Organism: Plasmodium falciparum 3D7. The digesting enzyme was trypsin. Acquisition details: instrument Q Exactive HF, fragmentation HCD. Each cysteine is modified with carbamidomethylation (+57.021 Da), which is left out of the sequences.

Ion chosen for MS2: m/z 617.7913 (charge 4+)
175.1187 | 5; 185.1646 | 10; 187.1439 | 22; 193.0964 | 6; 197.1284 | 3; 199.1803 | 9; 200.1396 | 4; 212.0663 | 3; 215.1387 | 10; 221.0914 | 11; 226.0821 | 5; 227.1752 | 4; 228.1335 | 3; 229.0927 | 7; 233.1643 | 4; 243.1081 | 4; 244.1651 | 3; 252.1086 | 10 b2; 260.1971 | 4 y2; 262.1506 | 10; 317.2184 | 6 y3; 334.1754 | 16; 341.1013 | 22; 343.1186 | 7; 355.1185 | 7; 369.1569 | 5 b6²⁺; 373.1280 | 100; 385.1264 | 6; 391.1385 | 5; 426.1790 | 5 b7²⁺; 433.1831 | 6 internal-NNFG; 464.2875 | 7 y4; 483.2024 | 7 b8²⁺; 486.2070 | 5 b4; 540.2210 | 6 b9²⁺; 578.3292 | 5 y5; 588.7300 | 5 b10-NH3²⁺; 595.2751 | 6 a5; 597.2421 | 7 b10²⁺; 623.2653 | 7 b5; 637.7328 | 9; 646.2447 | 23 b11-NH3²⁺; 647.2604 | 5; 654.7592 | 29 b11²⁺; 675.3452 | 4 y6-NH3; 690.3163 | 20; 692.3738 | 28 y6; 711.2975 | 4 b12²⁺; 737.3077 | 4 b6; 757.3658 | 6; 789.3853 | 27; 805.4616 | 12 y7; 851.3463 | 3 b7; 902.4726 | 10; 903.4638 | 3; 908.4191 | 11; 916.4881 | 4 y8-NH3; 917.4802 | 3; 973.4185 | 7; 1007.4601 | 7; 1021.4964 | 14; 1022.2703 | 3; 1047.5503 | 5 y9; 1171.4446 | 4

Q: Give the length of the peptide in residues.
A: The peptide has 21 residues.

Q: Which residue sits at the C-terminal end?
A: Lysine, i.e. K.

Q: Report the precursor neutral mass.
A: It comes to 2467.136 Da, via (m/z − 1.00728) × 4.

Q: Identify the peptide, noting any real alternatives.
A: {"HNSFHNNNNNDLNQINNFGIK": "firm, 99%"}